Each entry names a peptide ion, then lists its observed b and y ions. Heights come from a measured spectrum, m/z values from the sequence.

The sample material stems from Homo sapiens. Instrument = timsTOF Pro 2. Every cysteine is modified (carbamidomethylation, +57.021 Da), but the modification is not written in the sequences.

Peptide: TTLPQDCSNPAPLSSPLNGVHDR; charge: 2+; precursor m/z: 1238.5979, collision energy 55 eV
1482.69  32 (b14)
1459.77  41 (y14)
1081.54  53 (y10)
994.51  28 (y9)
907.47  39 (y8)
583.29  67 (y5)
526.27  100 (y4)
427.20  44 (y3)

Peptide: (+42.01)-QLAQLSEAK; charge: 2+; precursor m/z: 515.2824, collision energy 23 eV
883.45  9 (b8)
859.49  9 (y8)
812.41  4 (b7)
675.37  100 (y6)
596.34  35 (b5)
547.31  49 (y5)
483.26  22 (b4)
434.22  56 (y4)
355.20  24 (b3)
284.16  11 (b2)

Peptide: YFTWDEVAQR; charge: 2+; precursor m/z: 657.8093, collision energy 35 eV
1151.55  24 (y9)
1004.48  31 (y8)
903.43  72 (y7)
842.34  9 (b6)
717.35  100 (y6)
602.33  92 (y5)
598.27  30 (b4)
473.28  41 (y4)
412.19  25 (b3)
374.21  19 (y3)
311.14  16 (b2)
303.18  27 (y2)